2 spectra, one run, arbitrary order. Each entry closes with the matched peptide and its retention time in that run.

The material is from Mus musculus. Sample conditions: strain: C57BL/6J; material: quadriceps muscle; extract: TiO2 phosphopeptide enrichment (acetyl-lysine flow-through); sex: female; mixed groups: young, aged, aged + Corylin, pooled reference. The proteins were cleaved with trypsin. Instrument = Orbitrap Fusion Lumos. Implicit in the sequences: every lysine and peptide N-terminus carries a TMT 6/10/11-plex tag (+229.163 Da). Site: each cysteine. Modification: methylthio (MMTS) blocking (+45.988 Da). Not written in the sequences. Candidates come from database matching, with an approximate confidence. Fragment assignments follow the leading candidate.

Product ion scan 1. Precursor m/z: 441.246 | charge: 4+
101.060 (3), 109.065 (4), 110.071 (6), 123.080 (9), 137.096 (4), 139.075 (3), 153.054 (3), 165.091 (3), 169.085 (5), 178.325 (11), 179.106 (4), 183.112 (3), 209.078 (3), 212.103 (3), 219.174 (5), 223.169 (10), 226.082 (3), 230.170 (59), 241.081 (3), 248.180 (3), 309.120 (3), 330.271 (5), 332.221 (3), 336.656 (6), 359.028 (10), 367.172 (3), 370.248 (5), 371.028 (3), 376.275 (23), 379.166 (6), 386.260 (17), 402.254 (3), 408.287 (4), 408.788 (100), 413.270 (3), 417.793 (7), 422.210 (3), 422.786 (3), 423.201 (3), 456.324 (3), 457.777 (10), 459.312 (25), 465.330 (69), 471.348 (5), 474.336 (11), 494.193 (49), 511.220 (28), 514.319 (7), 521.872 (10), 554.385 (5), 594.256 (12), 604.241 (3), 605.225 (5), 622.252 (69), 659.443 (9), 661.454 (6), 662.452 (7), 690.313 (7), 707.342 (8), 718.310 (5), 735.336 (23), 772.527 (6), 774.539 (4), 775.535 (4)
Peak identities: {"y1": 376.275, "y3^2": 457.777, "y4^2": 514.319, "b1": 379.166, "b2": 494.193, "b3": 622.252, "b4": 735.336, "y2-98": 459.312, "y3-98^2": 408.788, "y4-98^2": 465.330, "y5-98^2": 521.872, "b3-18": 604.241, "b3-17": 605.225, "b4-17": 718.310, "a3": 594.256, "a4": 707.342, "int(IK)": 471.348, "tag ion": 230.170}
What it could be:
  CDQLIKT(+79.97)K, probability 99%
Elution time: 54.1 minutes

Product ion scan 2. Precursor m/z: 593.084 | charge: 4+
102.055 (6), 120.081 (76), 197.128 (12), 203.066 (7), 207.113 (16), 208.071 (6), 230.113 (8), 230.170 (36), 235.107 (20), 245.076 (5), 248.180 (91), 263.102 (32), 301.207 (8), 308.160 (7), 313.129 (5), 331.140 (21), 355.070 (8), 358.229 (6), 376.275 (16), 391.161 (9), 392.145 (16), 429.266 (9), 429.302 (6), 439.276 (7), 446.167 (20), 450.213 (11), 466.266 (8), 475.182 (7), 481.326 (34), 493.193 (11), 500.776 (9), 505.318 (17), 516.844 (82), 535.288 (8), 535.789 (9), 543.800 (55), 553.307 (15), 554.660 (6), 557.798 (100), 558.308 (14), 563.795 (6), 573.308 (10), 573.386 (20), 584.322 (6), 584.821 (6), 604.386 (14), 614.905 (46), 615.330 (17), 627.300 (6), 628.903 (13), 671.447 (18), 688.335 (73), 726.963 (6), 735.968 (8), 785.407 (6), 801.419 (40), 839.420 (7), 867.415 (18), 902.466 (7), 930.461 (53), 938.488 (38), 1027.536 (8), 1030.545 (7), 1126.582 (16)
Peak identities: {"y1": 376.275, "y2": 505.318, "y3": 604.386, "y4^2": 481.326, "y5^2": 516.844, "y6^2": 573.386, "b3": 573.308, "b4": 688.335, "b5": 801.419, "b6": 930.461, "y7-98^2": 614.905, "y8-98^2": 671.447, "y9-98^2": 735.968, "b8-98": 1126.582, "a6": 902.466, "imm E": 102.055, "tag ion": 230.170}
What it could be:
  DIDDLELT(+79.97)LAKVEK, probability 99%
Elution time: 68.6 minutes